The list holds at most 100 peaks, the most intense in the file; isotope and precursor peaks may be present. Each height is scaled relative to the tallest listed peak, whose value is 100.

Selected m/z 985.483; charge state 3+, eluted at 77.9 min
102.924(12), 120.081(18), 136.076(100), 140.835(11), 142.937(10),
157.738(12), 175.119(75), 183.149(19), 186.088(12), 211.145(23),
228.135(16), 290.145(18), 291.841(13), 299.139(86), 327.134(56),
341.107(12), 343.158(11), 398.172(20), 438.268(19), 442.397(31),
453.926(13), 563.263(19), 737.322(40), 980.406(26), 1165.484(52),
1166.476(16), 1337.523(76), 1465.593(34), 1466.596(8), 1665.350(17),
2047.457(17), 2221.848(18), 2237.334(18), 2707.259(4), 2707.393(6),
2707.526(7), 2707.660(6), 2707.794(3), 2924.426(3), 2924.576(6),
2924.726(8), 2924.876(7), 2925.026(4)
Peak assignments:
immonium Y 136.076
a2 299.139
y12 1337.523
y1 175.119
b2 327.134
y10 1165.484
y6 737.322
y13 1465.593
y8 980.406
internal PL 211.145
b3 398.172
internal PL-CO 183.149
internal PLLN 438.268
y4 563.263
y2 290.145
internal LN 228.135
internal QG 186.088
internal NID 343.158
y13 M+1 1466.596
Call: YYAPLLNIDLTIVQGDGQNESSC[Carbamidomethyl]LDR
Confidence: strong, 90%
Mods: carbamidomethylation on C23 | Share of listed intensity explained: 72% | Observed mass: 2953.427 Da | Order not shown by the fragments: P4-V13, G15-D16, G17-Q18, N19-E20, C23-L24

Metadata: Conditions of this sample: material: cell pellet. Digestion: trypsin. The mass spectrometer was Q Exactive.